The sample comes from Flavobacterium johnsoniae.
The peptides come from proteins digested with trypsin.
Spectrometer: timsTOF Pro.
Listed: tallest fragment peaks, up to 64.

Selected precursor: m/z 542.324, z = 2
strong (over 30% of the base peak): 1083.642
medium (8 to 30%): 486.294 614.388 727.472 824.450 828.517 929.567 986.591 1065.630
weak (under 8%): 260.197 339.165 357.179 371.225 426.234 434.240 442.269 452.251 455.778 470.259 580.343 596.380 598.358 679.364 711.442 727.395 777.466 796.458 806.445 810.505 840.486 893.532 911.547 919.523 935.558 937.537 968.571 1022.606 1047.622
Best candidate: PGTTLKPELK [very strong]
Modified residues: none; Monoisotopic mass: 1082.6336 Da; Explained intensity: 83%; Bonds covered: 8 of 9; Observed mass: 1082.633 Da; Residues whose order the peaks leave open: P7-E8
Peak labels: prec 1083.642 | y9 986.591 | y4 486.294 | y8 929.567 | y5 614.388 | y7 828.517 | b8 824.450 | y6 727.472 | b9 937.537 | b6 598.358 | y9-H2O 968.571 | b5 470.259 | b5-H2O 452.251 | y2 260.197 | b4 357.179 | a5 442.269 | y8-H2O 911.547 | b4-H2O 339.165 | b6-H2O 580.343 | b9-H2O 919.523 | b8-H2O 806.445 | y7-H2O 810.505 | y3-H2O 371.225 | a8 796.458 | y5-H2O 596.380